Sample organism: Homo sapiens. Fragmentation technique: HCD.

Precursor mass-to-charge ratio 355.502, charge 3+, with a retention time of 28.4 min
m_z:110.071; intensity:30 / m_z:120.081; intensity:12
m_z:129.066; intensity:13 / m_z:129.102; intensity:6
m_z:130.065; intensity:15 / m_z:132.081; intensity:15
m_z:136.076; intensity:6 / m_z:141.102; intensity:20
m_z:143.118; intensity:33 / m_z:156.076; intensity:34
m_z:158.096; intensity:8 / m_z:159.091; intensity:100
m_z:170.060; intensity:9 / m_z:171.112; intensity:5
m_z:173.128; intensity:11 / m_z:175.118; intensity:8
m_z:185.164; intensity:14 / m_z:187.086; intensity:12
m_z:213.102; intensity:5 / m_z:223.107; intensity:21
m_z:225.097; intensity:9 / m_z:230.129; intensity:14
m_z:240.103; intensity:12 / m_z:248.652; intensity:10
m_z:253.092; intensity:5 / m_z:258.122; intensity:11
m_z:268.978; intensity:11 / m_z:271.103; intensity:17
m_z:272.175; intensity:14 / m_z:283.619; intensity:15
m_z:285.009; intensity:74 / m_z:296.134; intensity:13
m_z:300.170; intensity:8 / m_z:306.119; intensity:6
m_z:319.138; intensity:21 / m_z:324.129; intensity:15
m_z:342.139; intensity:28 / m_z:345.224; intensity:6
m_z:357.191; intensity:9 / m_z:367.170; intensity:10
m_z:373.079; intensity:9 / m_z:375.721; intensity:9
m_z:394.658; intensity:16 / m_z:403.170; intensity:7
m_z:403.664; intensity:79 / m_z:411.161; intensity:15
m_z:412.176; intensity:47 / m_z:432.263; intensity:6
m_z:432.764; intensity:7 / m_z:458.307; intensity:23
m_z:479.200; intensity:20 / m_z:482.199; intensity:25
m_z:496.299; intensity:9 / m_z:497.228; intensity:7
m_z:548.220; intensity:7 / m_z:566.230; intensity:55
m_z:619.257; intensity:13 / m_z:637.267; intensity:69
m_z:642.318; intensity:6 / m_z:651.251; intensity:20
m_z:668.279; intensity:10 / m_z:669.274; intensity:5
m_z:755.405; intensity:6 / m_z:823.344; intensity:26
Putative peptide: AGLWASHADH - 0.99
Modifications: none
Elemental formula: C47H65N15O14
Calculated mass: 1063.4835 Da
Explained intensity: 58%
Precursor neutral mass: 1063.484 Da
Residues whose order the peaks leave open: none
What each peak is:
110.071 immonium H
129.066 b2+
143.118 internal GL-CO
156.076 y1+
159.091 immonium W
171.112 internal GL
225.097 internal SH
230.129 internal WA-CO
240.103 y4++
253.092 y2-H2O+
258.122 internal WA
271.103 y2+
272.175 internal LW-CO
283.619 y5++
296.134 internal ASH
300.170 internal LW
319.138 y6++
324.129 y3-H2O+
342.139 y3+
357.191 internal GLW
367.170 internal ASHA
403.170 y7-H2O++
411.161 internal SHAD
412.176 y7++
479.200 y4+
497.228 y9++
548.220 y5-H2O+
566.230 y5+
619.257 y6-H2O+
637.267 y6+
823.344 y7+